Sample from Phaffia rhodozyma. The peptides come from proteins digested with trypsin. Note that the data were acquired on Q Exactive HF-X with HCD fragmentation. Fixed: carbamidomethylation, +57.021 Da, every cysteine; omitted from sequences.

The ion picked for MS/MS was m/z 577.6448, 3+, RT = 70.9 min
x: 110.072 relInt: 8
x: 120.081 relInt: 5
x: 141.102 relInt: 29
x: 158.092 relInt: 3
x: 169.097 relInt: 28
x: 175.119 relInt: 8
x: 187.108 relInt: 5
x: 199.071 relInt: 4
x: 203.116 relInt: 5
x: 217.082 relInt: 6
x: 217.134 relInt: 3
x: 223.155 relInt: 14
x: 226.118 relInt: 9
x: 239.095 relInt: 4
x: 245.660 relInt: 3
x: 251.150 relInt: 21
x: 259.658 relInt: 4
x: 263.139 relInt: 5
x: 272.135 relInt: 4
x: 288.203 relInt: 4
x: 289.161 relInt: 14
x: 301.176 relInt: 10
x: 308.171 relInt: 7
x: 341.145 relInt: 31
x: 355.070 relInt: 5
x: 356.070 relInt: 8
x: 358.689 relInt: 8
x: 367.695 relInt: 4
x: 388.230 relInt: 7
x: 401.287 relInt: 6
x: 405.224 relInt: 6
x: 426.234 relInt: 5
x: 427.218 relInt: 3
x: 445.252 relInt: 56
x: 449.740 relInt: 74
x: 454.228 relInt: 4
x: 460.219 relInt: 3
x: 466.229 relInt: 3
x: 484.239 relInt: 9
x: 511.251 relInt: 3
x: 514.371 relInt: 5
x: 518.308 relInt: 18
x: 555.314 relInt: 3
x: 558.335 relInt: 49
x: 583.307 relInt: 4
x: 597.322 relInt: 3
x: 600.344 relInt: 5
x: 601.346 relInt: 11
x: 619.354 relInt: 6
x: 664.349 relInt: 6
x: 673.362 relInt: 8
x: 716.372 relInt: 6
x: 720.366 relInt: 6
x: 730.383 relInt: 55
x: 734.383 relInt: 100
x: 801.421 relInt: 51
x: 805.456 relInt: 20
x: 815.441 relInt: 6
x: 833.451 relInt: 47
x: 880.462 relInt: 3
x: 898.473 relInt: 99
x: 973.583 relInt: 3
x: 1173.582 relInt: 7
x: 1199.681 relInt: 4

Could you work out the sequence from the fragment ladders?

Converting the precursor at m/z 577.6448 (3+) to neutral mass gives 1729.913 Da.

y fragments, read from the C-terminus, starting with one water and one proton (19.018):
y1 175.119: +156.101 = R
y ion 289.161: +114.042 = possibly N, or G + G
y ion 388.230: +99.069 = V
y ion 445.252: +57.022 = G
y ion 558.335: +113.083 = L/I
y ion 673.362: +115.027 = D
y ion 730.383: +57.021 = G
y ion 801.421: +71.038 = A
y ion 898.473: +97.052 = P
What remains between the final y ion and the whole peptide (MH+)? 832.45 = a gap, not read here

For the b series, read from the N-terminus and start from a proton (1.007):
b2 251.150: +250.143 = a gap consistent with H + L/I
b3 308.171: +57.021 = G
b4 405.224: +97.053 = P
b5 518.308: +113.084 = L/I
b6 619.354: +101.046 = T
b7 734.383: +115.029 = D
b8 833.451: +99.068 = V
b ion 1173.582: +340.131 = a gap, not read here

Combined: [250.143]GPLTDVPAGDLGV[114.042]R. These steps give only the mass of each gap. Each L may be isoleucine.

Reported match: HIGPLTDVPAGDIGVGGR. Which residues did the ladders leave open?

HI accounts for the 250.143 gap (calc. 250.143).
GG accounts for the 114.042 gap (calc. 114.043).
Calculated mass 1729.911 Da; observed 1729.913 Da.

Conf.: 99%
Fragment matches:
- y1, 175.119
- y3, 289.161
- y4, 388.230
- y5, 445.252
- y6, 558.335
- y7, 673.362
- y8, 730.383
- y9, 801.421
- y10, 898.473
- y10^2, 449.740
- b2, 251.150
- b3, 308.171
- b4, 405.224
- b4^2, 203.116
- b5, 518.308
- b5^2, 259.658
- b6, 619.354
- b7, 734.383
- b7^2, 367.695
- b8, 833.451
- b12, 1173.582
- y1-17, 158.092
- y3-17, 272.135
- y10-18, 880.462
- b6-18, 601.346
- b6-18^2, 301.176
- b7-18, 716.372
- b7-18^2, 358.689
- b8-18, 815.441
- a2, 223.155
- a8, 805.456
- PA-28 internal, 141.102
- PA internal, 169.097
- TD-18 internal, 199.071
- TD internal, 217.082
- PAG internal, 226.118
- PAGD internal, 341.145
- PLTD internal, 427.218
- PAGDI internal, 454.228
- PAGDIG internal, 511.251
- imm(H), 110.072